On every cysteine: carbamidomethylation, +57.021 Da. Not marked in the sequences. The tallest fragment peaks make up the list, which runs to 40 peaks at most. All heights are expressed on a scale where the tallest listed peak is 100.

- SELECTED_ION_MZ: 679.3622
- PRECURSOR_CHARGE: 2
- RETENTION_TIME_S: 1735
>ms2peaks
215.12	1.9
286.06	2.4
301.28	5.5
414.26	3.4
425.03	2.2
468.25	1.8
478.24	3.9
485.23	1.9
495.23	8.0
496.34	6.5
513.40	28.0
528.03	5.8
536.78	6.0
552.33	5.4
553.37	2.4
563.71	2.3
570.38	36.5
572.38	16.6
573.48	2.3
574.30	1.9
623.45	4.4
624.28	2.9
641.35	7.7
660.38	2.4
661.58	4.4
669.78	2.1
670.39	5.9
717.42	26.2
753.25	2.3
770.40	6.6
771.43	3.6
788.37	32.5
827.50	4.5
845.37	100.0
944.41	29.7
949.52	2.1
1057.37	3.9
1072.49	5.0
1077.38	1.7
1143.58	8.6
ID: TLAQVGAFGPDGPK (confidence 0.99)
Modifications: none; Calculated monoisotopic mass: 1356.7038 Da; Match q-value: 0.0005; Measured neutral mass: 1356.710 Da
Fragment assignments: b2 = 215.12, b3 = 286.06, y3 = 301.28, b4 = 414.26, b5 or y5 = 513.40, y11^2+ = 536.78, y6 or b6 = 570.38, y12^2+ = 572.38, b7-H2O = 623.45, b7 = 641.35, parent-H2O^2+ = 670.39, y7 = 717.42, y8 = 788.37, y9 = 845.37, y10 = 944.41, b11 = 1057.37, y11 = 1072.49, y12 = 1143.58

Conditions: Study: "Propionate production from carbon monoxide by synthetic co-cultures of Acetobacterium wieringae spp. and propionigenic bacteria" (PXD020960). Organisms in this study: Acetobacterium wieringae and Anaerotignum neopropionicum DSM 3847. Digestion protease: trypsin. Setup: LTQ Orbitrap, CID. Fragments were measured at unit resolution, so match them within 0.5 m/z.